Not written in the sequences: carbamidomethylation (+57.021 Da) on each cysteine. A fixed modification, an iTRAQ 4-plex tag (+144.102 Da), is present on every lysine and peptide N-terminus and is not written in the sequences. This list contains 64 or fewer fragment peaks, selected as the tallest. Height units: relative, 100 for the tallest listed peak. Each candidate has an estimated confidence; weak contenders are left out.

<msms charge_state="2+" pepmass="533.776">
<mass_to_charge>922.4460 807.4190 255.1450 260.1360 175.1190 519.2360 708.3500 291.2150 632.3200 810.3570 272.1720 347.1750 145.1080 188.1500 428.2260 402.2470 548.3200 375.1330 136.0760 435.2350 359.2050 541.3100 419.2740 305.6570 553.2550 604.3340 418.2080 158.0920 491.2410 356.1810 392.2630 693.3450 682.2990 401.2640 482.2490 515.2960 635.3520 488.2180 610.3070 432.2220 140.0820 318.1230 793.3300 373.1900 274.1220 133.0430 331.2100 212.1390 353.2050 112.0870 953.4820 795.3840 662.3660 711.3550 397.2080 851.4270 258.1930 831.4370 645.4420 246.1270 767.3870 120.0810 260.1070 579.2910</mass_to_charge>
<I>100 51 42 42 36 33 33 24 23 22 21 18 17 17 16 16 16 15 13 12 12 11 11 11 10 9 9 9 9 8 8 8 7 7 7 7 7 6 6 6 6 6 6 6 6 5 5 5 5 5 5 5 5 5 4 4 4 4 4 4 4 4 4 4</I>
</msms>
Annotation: [(175.1190, "y1 +R"), (272.1720, "y2 +P"), (435.2350, "y3 +Y"), (548.3200, "y4 +L"), (708.3500, "y5 +C"), (807.4190, "y6 +V"), (260.1360, "b1 +D"), (359.2050, "b2 +V"), (519.2360, "b3 +C"), (632.3200, "b4 +L"), (795.3840, "b5 +Y"), (158.0920, "y1-NH3"), (255.1450, "y2-NH3"), (418.2080, "y3-NH3"), (331.2100, "a2"), (491.2410, "a3"), (767.3870, "a5"), (246.1270, "internal-CL-CO"), (260.1070, "internal-VC"), (274.1220, "internal-CL"), (373.1900, "internal-VCL"), (112.0870, "imm. R-NH3"), (133.0430, "imm. C(cam)"), (136.0760, "imm. Y"), (145.1080, "tag ion")]
Interpretation: DVCLYPR
Assignment confidence: 99%
Chemical formula: C44[13C]3H75N12[15N]O13S
Calculated mass: 1065.5399 Da
Share of listed intensity explained: 50%
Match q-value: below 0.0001
Source protein: Asparagine--tRNA ligase, cytoplasmic (Nars1, Q8BP47)
Position in protein: 546-552
Observed mass: 1065.537 Da
Residues the ladder does not order: none

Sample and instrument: Sample source (organism): Mus musculus. Sample conditions: material: sperm; itraq mix: Cmtm4 knockout and wild type. Protease: trypsin. Data acquired on Q Exactive.